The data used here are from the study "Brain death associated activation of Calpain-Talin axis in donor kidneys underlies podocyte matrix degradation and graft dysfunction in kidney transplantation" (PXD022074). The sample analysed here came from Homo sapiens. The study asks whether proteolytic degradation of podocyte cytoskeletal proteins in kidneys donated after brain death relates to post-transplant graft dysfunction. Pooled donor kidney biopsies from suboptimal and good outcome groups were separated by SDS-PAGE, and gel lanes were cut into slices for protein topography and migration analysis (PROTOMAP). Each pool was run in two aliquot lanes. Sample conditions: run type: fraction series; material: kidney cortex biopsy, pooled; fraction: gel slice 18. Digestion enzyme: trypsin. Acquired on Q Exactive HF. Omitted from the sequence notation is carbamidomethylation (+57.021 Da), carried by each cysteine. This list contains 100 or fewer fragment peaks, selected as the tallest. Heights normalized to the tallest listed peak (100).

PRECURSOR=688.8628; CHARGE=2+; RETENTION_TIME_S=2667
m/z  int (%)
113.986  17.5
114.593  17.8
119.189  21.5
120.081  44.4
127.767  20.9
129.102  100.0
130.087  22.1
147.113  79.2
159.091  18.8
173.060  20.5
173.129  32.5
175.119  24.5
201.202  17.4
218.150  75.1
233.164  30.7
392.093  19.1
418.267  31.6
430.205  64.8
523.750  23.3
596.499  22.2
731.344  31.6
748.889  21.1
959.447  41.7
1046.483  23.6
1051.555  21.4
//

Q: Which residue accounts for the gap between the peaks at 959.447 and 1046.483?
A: Observed difference: 87.036. Matching residue: serine (S). Residue mass: 87.032.

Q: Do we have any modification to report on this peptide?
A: None to report.

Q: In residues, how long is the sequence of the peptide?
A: It contains 13 residues.

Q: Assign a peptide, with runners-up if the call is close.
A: TRGDGPFLDSLAK (99%)

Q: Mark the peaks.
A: 147.113 -> y_1 | 218.150 -> y_2 | 418.267 -> y_4 | 430.205 -> b_4 | 731.344 -> b_7 | 959.447 -> b_9 | 1046.483 -> b_10 | 523.750 -> b_10^2+ | 129.102 -> y_1-H2O | 130.087 -> y_1-NH3 | 120.081 -> F immonium